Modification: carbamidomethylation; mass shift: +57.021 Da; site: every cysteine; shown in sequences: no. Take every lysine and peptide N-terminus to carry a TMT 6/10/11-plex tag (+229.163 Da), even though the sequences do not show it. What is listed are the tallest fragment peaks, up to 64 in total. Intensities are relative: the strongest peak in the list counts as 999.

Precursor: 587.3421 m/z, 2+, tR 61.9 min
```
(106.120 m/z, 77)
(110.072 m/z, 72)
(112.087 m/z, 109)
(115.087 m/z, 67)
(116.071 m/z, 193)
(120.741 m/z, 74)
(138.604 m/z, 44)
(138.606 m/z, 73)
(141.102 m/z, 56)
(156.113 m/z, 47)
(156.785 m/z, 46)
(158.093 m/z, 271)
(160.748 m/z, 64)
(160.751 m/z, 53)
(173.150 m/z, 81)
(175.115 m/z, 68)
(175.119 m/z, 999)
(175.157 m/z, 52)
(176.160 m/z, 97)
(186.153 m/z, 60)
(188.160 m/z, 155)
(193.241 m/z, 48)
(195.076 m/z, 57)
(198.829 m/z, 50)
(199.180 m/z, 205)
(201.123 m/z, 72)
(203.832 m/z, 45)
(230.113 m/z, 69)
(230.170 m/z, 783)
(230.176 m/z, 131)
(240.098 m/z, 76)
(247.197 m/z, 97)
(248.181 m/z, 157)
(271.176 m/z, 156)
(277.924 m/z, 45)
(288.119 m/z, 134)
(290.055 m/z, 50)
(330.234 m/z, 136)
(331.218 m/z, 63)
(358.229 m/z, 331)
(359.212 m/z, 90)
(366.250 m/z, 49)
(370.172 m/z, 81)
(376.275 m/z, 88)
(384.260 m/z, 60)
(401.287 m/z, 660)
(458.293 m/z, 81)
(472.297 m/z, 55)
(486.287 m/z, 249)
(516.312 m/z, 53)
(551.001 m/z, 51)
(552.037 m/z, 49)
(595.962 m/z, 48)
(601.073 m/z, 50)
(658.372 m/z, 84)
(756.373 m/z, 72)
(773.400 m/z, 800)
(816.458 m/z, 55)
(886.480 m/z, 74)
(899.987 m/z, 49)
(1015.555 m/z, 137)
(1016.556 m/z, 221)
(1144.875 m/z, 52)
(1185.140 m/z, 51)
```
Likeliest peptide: QQTADLIR
Confidence: 98%
Other possibilities: none
Modifications: only the fixed ones | Elemental formula: C47[13C]4H89N14[15N]O16 | Theoretical neutral mass: 1172.6716 Da | Precursor error: -1.7 ppm | Backbone bonds with an ion: 6 of 7 | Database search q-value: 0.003 | Taxon: Drosophila melanogaster | Order taken from the database: T3-A4
What each peak is:
```
(106.120 m/z, 77) = none
(110.072 m/z, 72) = none
(112.087 m/z, 109) = Imm-R-17
(115.087 m/z, 67) = none
(116.071 m/z, 193) = none
(120.741 m/z, 74) = none
(138.604 m/z, 44) = none
(138.606 m/z, 73) = none
(141.102 m/z, 56) = none
(156.113 m/z, 47) = none
(156.785 m/z, 46) = none
(158.093 m/z, 271) = y1-17
(160.748 m/z, 64) = none
(160.751 m/z, 53) = none
(173.150 m/z, 81) = none
(175.115 m/z, 68) = none
(175.119 m/z, 999) = y1
(175.157 m/z, 52) = none
(176.160 m/z, 97) = none
(186.153 m/z, 60) = none
(188.160 m/z, 155) = none
(193.241 m/z, 48) = none
(195.076 m/z, 57) = none
(198.829 m/z, 50) = none
(199.180 m/z, 205) = none
(201.123 m/z, 72) = none
(203.832 m/z, 45) = none
(230.113 m/z, 69) = internal-QT
(230.170 m/z, 783) = tag ion
(230.176 m/z, 131) = none
(240.098 m/z, 76) = none
(247.197 m/z, 97) = none
(248.181 m/z, 157) = none
(271.176 m/z, 156) = y2-17
(277.924 m/z, 45) = none
(288.119 m/z, 134) = internal-TAD
(290.055 m/z, 50) = none
(330.234 m/z, 136) = a1
(331.218 m/z, 63) = none
(358.229 m/z, 331) = b1
(359.212 m/z, 90) = none
(366.250 m/z, 49) = none
(370.172 m/z, 81) = none
(376.275 m/z, 88) = none
(384.260 m/z, 60) = y3-17
(401.287 m/z, 660) = y3
(458.293 m/z, 81) = a2
(472.297 m/z, 55) = none
(486.287 m/z, 249) = b2
(516.312 m/z, 53) = y4
(551.001 m/z, 51) = none
(552.037 m/z, 49) = none
(595.962 m/z, 48) = none
(601.073 m/z, 50) = none
(658.372 m/z, 84) = b4
(756.373 m/z, 72) = b5-17
(773.400 m/z, 800) = b5
(816.458 m/z, 55) = y7
(886.480 m/z, 74) = b6
(899.987 m/z, 49) = none
(1015.555 m/z, 137) = none
(1016.556 m/z, 221) = none
(1144.875 m/z, 52) = none
(1185.140 m/z, 51) = none
```

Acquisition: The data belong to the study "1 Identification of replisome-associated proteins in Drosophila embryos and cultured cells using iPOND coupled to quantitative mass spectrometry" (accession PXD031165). The material is from Drosophila melanogaster. Conditions of this sample: material: whole embryos; time: 3-5 h after egg laying (post-MZT); extract: iPOND streptavidin pull-down of EdU-labelled nascent chromatin; multiplexed conditions: EdU pulse and thymidine chase replicates. Proteolysis: trypsin. The method of fragmentation was HCD.